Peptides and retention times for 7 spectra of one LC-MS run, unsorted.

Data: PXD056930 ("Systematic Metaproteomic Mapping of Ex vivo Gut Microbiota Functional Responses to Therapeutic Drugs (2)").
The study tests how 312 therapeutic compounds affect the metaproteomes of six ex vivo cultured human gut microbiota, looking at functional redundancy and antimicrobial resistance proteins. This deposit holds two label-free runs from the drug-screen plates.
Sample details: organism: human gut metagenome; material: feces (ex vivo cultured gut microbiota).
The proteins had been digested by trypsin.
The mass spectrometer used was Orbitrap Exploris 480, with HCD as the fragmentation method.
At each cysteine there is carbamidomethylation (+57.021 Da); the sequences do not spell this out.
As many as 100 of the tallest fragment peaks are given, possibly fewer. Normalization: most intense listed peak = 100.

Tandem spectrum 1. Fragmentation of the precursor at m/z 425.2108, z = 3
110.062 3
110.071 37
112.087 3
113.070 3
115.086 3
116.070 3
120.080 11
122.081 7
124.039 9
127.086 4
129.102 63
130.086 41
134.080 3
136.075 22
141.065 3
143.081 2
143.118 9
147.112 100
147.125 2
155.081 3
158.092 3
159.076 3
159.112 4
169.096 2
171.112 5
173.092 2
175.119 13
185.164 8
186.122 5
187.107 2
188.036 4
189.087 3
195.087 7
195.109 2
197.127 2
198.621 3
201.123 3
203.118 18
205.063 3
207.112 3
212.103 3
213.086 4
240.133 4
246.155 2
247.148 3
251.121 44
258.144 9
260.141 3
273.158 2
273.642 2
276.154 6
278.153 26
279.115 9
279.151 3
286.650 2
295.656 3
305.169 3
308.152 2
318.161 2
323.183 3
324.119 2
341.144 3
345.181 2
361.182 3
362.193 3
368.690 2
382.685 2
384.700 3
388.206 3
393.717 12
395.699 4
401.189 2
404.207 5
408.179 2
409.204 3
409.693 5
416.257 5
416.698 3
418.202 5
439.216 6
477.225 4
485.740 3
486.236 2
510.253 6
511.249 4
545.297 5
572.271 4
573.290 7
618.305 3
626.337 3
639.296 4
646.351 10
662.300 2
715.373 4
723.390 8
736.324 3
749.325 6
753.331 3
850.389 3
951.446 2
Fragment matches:
m/z 110.071: immonium H
m/z 129.102: y1-18
m/z 130.086: y1-17
m/z 136.075: immonium Y
m/z 147.112: y1
m/z 195.087: b2
m/z 258.144: y2-18
m/z 276.154: y2
m/z 305.169: b3-18
m/z 318.161: b6(2+)
m/z 323.183: b3
m/z 341.144: PNE internal
m/z 382.685: b7(2+)
m/z 409.204: b8-18(2+)
m/z 409.693: b8-17(2+)
m/z 416.698: y7-18(2+)
m/z 418.202: b8(2+)
m/z 439.216: y3
m/z 510.253: y4
m/z 618.305: b6-17
m/z 639.296: y5
m/z 736.324: y6-17
m/z 753.331: y6
m/z 850.389: y7
m/z 951.446: y8
Top candidate: HGKTPNEAYEK
Confidence in the match: near certain, 99%
Eluted at 5.9 min

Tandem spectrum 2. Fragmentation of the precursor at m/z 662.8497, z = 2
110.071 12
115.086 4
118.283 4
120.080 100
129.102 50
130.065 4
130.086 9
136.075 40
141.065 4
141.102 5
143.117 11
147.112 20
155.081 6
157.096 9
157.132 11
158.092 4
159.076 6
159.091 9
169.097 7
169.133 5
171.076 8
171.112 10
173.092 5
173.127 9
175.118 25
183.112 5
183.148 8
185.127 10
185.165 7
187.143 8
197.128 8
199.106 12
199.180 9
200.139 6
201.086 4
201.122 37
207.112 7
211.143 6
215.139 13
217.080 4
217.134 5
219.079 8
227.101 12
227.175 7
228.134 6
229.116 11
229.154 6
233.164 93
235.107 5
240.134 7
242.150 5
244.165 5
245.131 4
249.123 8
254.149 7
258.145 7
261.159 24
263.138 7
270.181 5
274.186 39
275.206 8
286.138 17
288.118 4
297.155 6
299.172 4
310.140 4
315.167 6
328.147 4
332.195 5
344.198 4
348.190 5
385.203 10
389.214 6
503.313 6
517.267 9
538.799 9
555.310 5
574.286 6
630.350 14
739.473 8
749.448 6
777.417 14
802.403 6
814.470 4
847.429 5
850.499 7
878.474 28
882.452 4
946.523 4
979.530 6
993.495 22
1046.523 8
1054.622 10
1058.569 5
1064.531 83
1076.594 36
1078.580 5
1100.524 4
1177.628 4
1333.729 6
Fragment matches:
m/z 120.080: immonium F
m/z 158.092: y1-17
m/z 175.118: y1
m/z 233.164: a2
m/z 261.159: b2
m/z 274.186: y2
m/z 288.118: ADT internal
m/z 332.195: b3
m/z 389.214: y3
m/z 517.267: y4
m/z 630.350: y5
m/z 777.417: y6
m/z 878.474: y7
m/z 993.495: y8
m/z 1046.523: y9-18
m/z 1064.531: y9
m/z 1177.628: y10
Top candidate: FIADTFLQDVR
Confidence in the match: near certain, 99%
Looks chimeric with: VGLDLGVTGVPETFVIDKK (3+), giving y1 147.112, b2 157.096, b3 270.181, y2 275.206, b4 385.203, y4 503.313, b6 555.310, y6 749.448, y7 850.499, y9 1076.594, y12 1333.729
Eluted at 45.6 min

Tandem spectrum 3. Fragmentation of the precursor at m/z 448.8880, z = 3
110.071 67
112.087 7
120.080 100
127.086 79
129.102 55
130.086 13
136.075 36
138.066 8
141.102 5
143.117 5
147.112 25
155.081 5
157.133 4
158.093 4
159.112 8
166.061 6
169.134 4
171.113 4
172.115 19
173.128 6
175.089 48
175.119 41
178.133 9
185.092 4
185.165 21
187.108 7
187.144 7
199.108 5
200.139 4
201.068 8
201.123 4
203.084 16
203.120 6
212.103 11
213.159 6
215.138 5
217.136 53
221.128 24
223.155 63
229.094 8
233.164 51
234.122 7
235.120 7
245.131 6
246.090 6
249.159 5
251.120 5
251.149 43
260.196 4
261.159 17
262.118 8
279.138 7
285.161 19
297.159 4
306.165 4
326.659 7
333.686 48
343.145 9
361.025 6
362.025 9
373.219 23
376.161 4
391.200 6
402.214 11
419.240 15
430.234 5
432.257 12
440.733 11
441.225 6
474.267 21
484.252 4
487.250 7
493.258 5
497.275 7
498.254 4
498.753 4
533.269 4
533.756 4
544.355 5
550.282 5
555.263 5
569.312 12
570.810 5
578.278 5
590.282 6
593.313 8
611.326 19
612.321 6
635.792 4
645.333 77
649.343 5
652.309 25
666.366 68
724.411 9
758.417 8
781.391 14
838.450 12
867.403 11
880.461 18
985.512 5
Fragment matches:
m/z 110.071: immonium H
m/z 112.087: immonium R-17
m/z 120.080: immonium F
m/z 158.093: y1-17
m/z 175.119: y1
m/z 246.090: b2
m/z 297.159: y5-18(2+)
m/z 306.165: y5(2+)
m/z 373.219: y3
m/z 376.161: NNF internal
m/z 474.267: y4
m/z 484.252: y8-18(2+)
m/z 493.258: y8(2+)
m/z 550.282: y9(2+)
m/z 593.313: y5-18
m/z 611.326: y5
m/z 724.411: y6
m/z 838.450: y7
m/z 985.512: y8
Top candidate: MNNFNLHTPTR
Confidence in the match: near certain, 99%
Looks chimeric with: AMFIVDPHKER (3+), giving b2 203.084, y3 432.257, y4 569.312, y5 666.366, y6 781.391, y7 880.461
Eluted at 23.1 min

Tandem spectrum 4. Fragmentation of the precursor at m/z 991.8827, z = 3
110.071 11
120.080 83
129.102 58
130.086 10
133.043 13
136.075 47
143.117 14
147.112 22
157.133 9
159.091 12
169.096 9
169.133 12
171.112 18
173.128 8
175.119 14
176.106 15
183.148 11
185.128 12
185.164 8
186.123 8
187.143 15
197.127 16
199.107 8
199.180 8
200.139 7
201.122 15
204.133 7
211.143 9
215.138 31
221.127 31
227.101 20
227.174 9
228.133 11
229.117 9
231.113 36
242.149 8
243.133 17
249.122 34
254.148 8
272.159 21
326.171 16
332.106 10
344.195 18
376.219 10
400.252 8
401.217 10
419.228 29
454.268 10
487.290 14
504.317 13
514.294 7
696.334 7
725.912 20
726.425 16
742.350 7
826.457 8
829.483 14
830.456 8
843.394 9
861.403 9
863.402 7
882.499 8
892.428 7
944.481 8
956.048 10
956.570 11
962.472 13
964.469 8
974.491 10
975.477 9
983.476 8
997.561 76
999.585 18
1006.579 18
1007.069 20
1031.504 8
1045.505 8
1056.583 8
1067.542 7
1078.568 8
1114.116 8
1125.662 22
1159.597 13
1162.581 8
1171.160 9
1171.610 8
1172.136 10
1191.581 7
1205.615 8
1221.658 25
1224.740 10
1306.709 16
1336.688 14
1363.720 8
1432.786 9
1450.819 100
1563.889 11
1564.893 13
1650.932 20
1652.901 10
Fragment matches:
m/z 120.080: immonium F
m/z 129.102: y1-18
m/z 130.086: y1-17
m/z 143.117: LG-28 internal
m/z 147.112: y1
m/z 169.096: PA internal
m/z 171.112: LG internal
m/z 173.128: VT-28 internal
m/z 183.148: LP-28 internal
m/z 187.143: TL-28 internal
m/z 197.127: TL-18 internal
m/z 199.107: PE-28 internal
m/z 201.122: VT internal
m/z 211.143: LP internal
m/z 215.138: TL internal
m/z 221.127: a2
m/z 227.101: PE internal
m/z 229.117: EV internal
m/z 231.113: b2-18
m/z 249.122: b2
m/z 254.148: TLG-18 internal
m/z 272.159: TLG internal
m/z 326.171: PEV internal
m/z 332.106: TDD internal
m/z 344.195: b3-18
m/z 376.219: y4
m/z 401.217: b4-18
m/z 419.228: b4
m/z 454.268: PEVK internal
m/z 514.294: b5-18
m/z 725.912: y15(2+)
m/z 829.483: y9
m/z 863.402: b8
m/z 882.499: y10-18
m/z 944.481: b9-18
m/z 956.048: y19(2+)
m/z 962.472: b9
m/z 997.561: y11
m/z 1006.579: y20(2+)
m/z 1045.505: b10-18
m/z 1125.662: y12
m/z 1221.658: y24(2+)
m/z 1224.740: y13
m/z 1306.709: y26(2+)
m/z 1363.720: b27(2+)
m/z 1450.819: y15
m/z 1563.889: y16
m/z 1564.893: y16+i
m/z 1650.932: y17
Top candidate: FTLGITDDVTFLSLPEVKPAPITAAAGTK
Confidence in the match: near certain, 99%
Eluted at 54.9 min

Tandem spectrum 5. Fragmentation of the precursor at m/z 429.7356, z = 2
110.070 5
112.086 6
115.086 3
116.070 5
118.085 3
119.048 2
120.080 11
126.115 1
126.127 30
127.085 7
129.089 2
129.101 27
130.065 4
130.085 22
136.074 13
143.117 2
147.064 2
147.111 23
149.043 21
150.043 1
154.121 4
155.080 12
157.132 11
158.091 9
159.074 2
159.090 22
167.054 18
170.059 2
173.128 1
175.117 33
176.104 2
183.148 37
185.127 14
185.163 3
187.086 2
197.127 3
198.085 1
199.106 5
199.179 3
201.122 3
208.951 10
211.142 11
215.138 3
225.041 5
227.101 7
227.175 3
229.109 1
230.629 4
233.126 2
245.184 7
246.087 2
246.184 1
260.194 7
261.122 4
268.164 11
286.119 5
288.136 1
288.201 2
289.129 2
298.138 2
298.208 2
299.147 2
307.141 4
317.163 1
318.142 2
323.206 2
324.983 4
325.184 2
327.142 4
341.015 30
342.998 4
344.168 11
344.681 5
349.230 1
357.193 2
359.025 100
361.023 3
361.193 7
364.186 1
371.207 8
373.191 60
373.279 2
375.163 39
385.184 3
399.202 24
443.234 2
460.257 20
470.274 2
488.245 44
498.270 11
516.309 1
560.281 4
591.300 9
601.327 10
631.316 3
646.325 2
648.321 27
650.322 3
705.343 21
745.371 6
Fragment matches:
m/z 112.086: immonium R-17
m/z 158.091: y1-17
m/z 175.117: y1
m/z 183.148: a2
m/z 211.142: b2
m/z 268.164: b3
m/z 286.119: PGM internal
m/z 364.186: y6-18(2+)
m/z 371.207: a4
m/z 373.191: y6(2+)
m/z 399.202: b4
m/z 443.234: y3-17
m/z 460.257: y3
m/z 591.300: y4
m/z 648.321: y5
m/z 745.371: y6
Top candidate: LPGMRER
Confidence in the match: very likely, 95%
Eluted at 35.3 min

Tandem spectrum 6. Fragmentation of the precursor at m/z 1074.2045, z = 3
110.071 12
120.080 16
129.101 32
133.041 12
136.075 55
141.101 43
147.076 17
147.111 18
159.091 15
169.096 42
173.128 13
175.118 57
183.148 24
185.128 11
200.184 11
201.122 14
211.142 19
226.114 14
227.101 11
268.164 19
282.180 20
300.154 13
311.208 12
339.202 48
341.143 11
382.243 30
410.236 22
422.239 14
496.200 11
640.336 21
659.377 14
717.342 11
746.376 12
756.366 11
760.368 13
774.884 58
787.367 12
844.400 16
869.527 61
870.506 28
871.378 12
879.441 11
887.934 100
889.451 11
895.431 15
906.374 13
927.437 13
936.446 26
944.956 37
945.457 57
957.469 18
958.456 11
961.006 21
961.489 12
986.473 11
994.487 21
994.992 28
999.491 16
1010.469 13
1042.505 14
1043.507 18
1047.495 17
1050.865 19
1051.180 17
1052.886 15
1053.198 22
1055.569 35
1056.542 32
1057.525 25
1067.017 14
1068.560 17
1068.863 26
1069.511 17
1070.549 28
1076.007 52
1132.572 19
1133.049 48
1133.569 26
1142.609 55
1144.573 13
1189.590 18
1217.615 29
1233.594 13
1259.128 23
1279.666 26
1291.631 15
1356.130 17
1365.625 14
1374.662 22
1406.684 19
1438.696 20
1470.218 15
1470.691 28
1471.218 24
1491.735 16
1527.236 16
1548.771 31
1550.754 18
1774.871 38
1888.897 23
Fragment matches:
m/z 110.071: immonium H
m/z 136.075: immonium Y
m/z 141.101: a2
m/z 169.096: b2
m/z 173.128: LS-28 internal
m/z 175.118: y1
m/z 183.148: PL-28 internal
m/z 185.128: AI internal
m/z 201.122: LS internal
m/z 211.142: PL internal
m/z 227.101: PE internal
m/z 268.164: PLG internal
m/z 282.180: b3
m/z 311.208: a4
m/z 339.202: b4
m/z 341.143: NPE internal
m/z 382.243: a5
m/z 410.236: b5
m/z 496.200: PEGPD internal
m/z 640.336: b7
m/z 659.377: y7
m/z 746.376: y15(2+)
m/z 774.884: y16(2+)
m/z 787.367: b8
m/z 844.400: b9
m/z 869.527: y9
m/z 879.441: y18-17(2+)
m/z 887.934: y18(2+)
m/z 936.446: y19-17(2+)
m/z 944.956: y19(2+)
m/z 945.457: y19(2+)+i
m/z 957.469: b10
m/z 994.487: y20(2+)
m/z 994.992: y20(2+)+i
m/z 1055.569: y11
m/z 1067.017: y21-18(2+)
m/z 1070.549: b11
m/z 1076.007: y21(2+)
m/z 1132.572: y22(2+)
m/z 1142.609: y12
m/z 1217.615: y24(2+)
m/z 1233.594: b12
m/z 1279.666: y13
m/z 1470.218: y29(2+)
m/z 1491.735: y15
m/z 1548.771: y16
m/z 1774.871: y18
m/z 1888.897: y19
Top candidate: APLGATEM(ox)GLIYVNPEGPDHSGEPLSAAAAIR
Confidence in the match: near certain, 99%
Eluted at 42.9 min

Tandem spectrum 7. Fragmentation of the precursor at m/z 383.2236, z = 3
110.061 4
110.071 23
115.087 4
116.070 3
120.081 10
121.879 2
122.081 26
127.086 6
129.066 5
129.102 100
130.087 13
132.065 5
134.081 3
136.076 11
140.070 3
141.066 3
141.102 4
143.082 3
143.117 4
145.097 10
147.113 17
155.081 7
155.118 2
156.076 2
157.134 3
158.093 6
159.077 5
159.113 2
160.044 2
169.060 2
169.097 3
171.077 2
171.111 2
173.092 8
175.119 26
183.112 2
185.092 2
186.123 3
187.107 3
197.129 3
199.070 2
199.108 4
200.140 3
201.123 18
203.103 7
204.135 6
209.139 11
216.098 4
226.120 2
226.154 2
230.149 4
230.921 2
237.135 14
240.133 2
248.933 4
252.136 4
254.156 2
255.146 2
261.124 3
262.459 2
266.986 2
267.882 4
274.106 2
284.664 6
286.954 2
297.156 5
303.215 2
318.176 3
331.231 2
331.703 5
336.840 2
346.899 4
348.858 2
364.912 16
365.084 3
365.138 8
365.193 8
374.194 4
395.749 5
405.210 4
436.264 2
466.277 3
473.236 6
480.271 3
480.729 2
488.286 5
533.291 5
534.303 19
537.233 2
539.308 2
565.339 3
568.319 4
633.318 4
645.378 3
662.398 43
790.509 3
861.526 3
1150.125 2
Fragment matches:
m/z 136.076: immonium Y
m/z 145.097: a2
m/z 155.081: b2-18
m/z 158.093: y1-17
m/z 173.092: b2
m/z 175.119: y1
m/z 303.215: y2
m/z 331.703: y5(2+)
m/z 395.749: y6(2+)
m/z 466.277: y3
m/z 488.286: y8(2+)
m/z 565.339: y4
m/z 645.378: y5-17
m/z 662.398: y5
m/z 790.509: y6
m/z 861.526: y7
Top candidate: ATNAKPVYKR
Confidence in the match: near certain, 99%
Eluted at 5.6 min